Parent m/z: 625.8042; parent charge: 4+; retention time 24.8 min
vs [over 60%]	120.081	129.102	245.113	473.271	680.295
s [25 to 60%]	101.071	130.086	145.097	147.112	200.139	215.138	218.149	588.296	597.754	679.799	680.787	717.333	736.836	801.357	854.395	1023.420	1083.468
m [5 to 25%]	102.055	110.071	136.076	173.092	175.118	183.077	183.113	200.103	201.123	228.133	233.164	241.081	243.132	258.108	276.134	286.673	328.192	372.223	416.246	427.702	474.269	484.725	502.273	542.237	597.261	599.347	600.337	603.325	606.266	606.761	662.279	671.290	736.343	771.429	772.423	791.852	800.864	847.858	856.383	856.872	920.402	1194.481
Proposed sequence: KKDQVTAQ[Deamidated]EIFQDNHEDGPTAK 0.30; alternatively KKDQVTAQEIFQDNHEDGPTAK with an M+1 precursor 0.30; alternatively KKDQVTAQEIFQ[Deamidated]DNHEDGPTAK 0.20; alternatively KKDQ[Deamidated]VTAQEIFQDNHEDGPTAK 0.10
Protein: X-ray repair cross-complementing protein 5 (XRCC5, P13010)
Neutral mass: 2499.188 Da
Fragment ions under the best match: 101.071 = Imm-Q | 102.055 = Imm-E | 110.071 = Imm-H | 120.081 = Imm-F | 129.102 = b2^2+ | 130.086 = y1-NH3 | 145.097 = internal TA-CO | 147.112 = y1 | 173.092 = internal TA | 200.139 = y2-H2O | 201.123 = y2-NH3 | 215.138 = internal EI-CO | 218.149 = y2 | 228.133 = y5-H2O^2+ | 243.132 = internal EI | 276.134 = internal FQ | 372.223 = b3 | 416.246 = y4 | 427.702 = y8^2+ | 473.271 = y5 | 484.725 = y9^2+ | 542.237 = y10^2+ | 588.296 = y6 | 597.261 = y11-H2O^2+ | 597.754 = y11-NH3^2+ | 599.347 = b5 | 606.266 = y11^2+ | 671.290 = y12-NH3^2+ | 679.799 = y12^2+ | 680.295 = y12^2+ iso1 | 717.333 = y7 | 736.343 = y13^2+ | 771.429 = b7 | 791.852 = y14-H2O^2+ | 800.864 = y14^2+ | 854.395 = y8 | 856.383 = y15-H2O^2+ | 856.872 = y15-NH3^2+ | 1083.468 = y10

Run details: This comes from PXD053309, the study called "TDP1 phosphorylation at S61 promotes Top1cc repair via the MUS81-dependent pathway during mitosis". In terms of species, the sample is from Homo sapiens. Digested with trypsin. Mass spectrometer Q Exactive, fragmentation HCD.